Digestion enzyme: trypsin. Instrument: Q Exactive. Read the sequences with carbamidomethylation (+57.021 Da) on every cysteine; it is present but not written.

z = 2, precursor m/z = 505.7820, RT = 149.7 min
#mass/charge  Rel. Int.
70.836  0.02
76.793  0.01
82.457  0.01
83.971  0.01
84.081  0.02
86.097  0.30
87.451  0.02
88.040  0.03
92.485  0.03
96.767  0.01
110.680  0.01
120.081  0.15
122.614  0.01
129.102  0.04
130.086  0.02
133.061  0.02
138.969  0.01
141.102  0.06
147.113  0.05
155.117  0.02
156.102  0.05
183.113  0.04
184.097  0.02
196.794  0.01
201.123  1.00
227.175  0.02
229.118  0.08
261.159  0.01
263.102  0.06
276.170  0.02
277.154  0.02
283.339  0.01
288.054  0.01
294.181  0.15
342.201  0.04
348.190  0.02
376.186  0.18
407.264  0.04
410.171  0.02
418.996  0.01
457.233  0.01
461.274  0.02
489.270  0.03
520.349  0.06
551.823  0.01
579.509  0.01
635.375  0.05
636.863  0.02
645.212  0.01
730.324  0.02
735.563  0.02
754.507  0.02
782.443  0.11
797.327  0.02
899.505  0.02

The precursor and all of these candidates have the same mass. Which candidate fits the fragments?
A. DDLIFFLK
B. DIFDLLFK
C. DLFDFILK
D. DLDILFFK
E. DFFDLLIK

B
The counts of b and y ions that match are 3 for A, 8 for B, 6 for C, 5 for D and 3 for E.

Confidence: very high
Fragment matches:
- y1, 147.113
- y2, 294.181
- y3, 407.264
- y4, 520.349
- y5, 635.375
- y6, 782.443
- b2, 229.118
- b3, 376.186
- y1-18, 129.102
- y1-17, 130.086
- y2-18, 276.170
- y2-17, 277.154
- a1, 88.040
- a2, 201.123
- a3, 348.190
- int LL, 227.175
- int IF, 261.159
- int FD, 263.102
- int DLL, 342.201
- int IFDL, 489.270
- imm. K-17, 84.081
- imm. L/I, 86.097
- imm. F, 120.081